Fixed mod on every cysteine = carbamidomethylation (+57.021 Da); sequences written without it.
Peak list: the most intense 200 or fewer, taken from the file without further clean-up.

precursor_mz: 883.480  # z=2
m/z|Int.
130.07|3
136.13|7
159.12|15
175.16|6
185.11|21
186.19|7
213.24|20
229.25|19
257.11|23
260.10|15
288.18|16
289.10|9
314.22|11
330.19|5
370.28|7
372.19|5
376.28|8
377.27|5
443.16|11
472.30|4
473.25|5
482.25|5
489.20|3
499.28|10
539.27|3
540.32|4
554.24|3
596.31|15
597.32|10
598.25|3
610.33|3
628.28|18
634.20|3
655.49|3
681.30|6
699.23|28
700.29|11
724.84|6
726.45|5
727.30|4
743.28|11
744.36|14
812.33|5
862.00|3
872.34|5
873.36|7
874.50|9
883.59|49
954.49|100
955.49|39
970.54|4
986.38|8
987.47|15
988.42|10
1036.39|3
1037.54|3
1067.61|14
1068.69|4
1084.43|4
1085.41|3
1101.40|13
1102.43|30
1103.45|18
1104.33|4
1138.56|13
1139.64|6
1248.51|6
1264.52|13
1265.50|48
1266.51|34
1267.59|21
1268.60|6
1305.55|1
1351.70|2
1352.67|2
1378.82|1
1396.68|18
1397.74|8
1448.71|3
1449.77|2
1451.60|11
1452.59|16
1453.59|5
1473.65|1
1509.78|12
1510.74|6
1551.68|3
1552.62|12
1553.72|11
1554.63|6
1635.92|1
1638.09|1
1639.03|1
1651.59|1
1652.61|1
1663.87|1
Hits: {"[Acetyl]-TIIEEAIPMATGPKPR": "80%"}
Measured neutral mass: 1764.945 Da
Explained peaks: 175.16 is y1, 554.24 is y5, 655.49 is y6, 726.45 is y7, 954.49 is y9, 1067.61 is y10, 1138.56 is y11, 1396.68 is y13, 1509.78 is y14, 257.11 is b2, 370.28 is b3, 499.28 is b4, 628.28 is b5, 699.23 is b6, 812.33 is b7, 482.25 is b4-NH3, 610.33 is b5-H2O, 681.30 is b6-H2O, 229.25 is a2, 874.50 is prec-H2O++, 700.29 is b6 13C, 955.49 is y9 13C, 1068.69 is y10 13C, 1139.64 is y11 13C, 1397.74 is y13 13C, 1510.74 is y14 13C

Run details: Material from Danio rerio was analysed. Sample conditions: material: extracellular vesicles. Digested with trypsin. Run on LTQ Orbitrap, fragmented with HCD. Fragments were measured at unit resolution, so match them within 0.5 m/z.